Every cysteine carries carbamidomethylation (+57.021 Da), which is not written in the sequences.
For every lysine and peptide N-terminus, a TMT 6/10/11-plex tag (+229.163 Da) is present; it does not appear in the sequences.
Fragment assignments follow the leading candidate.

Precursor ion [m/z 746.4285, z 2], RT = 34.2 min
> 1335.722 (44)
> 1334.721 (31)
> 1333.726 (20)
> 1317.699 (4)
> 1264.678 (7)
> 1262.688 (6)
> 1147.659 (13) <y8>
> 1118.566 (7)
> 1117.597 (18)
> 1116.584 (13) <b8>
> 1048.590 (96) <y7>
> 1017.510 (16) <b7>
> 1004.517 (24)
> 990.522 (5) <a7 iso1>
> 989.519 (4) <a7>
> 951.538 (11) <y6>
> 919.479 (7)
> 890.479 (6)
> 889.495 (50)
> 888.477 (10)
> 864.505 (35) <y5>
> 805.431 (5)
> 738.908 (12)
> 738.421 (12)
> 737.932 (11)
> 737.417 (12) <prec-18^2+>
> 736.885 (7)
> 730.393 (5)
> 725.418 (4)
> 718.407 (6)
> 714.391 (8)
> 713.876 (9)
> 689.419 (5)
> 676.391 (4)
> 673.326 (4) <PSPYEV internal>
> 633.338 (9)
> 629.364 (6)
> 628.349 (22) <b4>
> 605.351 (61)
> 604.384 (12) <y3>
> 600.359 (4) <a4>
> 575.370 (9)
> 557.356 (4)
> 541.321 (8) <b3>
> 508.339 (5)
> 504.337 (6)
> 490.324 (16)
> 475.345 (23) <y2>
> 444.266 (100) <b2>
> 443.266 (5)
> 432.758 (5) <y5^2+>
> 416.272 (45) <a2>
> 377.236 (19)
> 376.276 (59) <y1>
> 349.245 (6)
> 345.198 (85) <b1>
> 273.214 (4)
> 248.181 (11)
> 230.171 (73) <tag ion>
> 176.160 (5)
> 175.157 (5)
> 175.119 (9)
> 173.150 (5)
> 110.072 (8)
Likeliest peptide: DVPSPYEVK
Reliability: confident, 99%
Mods: only the fixed ones; Formula: C63[13C]8H112N12[15N]2O20; Mass error: +2.6 ppm; Explained intensity: 56%; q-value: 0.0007; Source protein: Protein disulfide-isomerase A3 (Pdia3, P11598); Protein's organism: Rattus norvegicus; Precursor neutral mass: 1490.842 Da; Peptide ends: one end was not made by the enzyme; Order taken from the database: P5-Y6

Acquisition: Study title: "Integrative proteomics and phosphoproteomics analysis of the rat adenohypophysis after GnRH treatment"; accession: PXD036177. The sample was prepared from Rattus norvegicus. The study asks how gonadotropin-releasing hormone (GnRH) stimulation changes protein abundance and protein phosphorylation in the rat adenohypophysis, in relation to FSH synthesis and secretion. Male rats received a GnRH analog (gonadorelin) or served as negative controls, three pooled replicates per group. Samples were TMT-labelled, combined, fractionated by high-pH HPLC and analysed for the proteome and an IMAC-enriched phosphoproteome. The sample: material: adenohypophysis; multiplexed conditions: negative control and GnRH (gonadorelin) treated. Protease for the digest: trypsin. Data were collected with HCD fragmentation on Q Exactive HF.